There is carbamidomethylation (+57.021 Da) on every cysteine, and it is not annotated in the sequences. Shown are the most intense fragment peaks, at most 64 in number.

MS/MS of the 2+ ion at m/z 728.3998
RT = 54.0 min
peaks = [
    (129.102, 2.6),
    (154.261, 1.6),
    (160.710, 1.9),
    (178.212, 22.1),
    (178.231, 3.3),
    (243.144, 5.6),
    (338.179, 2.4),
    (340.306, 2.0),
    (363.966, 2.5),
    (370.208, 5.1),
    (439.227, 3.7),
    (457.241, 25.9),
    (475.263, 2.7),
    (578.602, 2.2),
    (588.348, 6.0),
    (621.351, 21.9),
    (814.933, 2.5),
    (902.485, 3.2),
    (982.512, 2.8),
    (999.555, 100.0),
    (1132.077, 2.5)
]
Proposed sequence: DVK[GG]PSNILVNSR, probable
Mods: a diglycine remnant of ubiquitin on K3; Calculated monoisotopic mass: 1454.7841 Da; Bonds covered: 4 of 11; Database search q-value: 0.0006; Observed mass: 1454.785 Da; Order not shown by the fragments: D1-V2, P4-I7, V9-R12
Peak annotations: 439.227 is b3-H2O, 457.241 is b3, 475.263 is y4, 588.348 is y5, 621.351 is y10 2+, 999.555 is y9

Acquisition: The sample under study is from Homo sapiens. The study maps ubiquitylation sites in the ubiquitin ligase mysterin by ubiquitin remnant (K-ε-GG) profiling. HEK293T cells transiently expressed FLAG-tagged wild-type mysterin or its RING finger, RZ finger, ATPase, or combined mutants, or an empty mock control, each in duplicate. Experimental condition: strain: HEK293T; material: cells; extract: K-ε-GG ubiquitin remnant peptide enrichment. Proteins were digested with trypsin. Peptides were fragmented with HCD and the spectra were recorded on Orbitrap Fusion Lumos.